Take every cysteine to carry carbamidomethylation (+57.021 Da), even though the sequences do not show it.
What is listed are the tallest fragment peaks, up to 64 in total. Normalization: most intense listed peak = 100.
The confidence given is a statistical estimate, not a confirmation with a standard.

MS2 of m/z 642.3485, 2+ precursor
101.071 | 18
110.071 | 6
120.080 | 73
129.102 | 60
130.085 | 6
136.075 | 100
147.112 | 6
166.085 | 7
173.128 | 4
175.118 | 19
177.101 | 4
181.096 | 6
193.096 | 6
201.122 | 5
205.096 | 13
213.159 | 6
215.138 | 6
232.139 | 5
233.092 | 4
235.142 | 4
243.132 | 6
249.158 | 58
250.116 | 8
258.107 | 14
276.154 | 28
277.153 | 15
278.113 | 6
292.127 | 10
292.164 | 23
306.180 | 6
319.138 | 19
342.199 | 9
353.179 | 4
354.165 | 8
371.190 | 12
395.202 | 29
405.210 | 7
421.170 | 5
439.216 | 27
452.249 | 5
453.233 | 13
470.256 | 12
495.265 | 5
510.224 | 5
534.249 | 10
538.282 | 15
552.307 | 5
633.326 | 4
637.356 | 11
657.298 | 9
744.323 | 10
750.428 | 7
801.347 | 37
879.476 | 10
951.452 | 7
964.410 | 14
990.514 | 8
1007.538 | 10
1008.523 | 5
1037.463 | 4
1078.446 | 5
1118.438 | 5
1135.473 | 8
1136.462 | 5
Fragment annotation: y2 +KE 276.154, y3 +Y 439.216, y4 +V 538.282, y5 +V 637.356, y6 +I 750.428, y7 +E 879.476, y8 +Q 1007.538, b2 +LY 277.153, b3 +Q 405.210, b4 +E 534.249, b8 1008.523, y8-H2O++ 495.265, b8-H2O 990.514, a2 249.158, int(EIV) 342.199, int(QEI-H2O) 353.179, int(QEI) 371.190, int(YQE) 421.170, int(QEIV) 470.256, Imm-Q 101.071, Imm-Y 136.075
Ranked matches:
- LYQEIVVYKE [very high, 99%]
Modifications: none; Backbone bonds with an ion: 7 of 9

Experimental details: The protease here was trypsin. Note that the instrument was Q Exactive HF-X.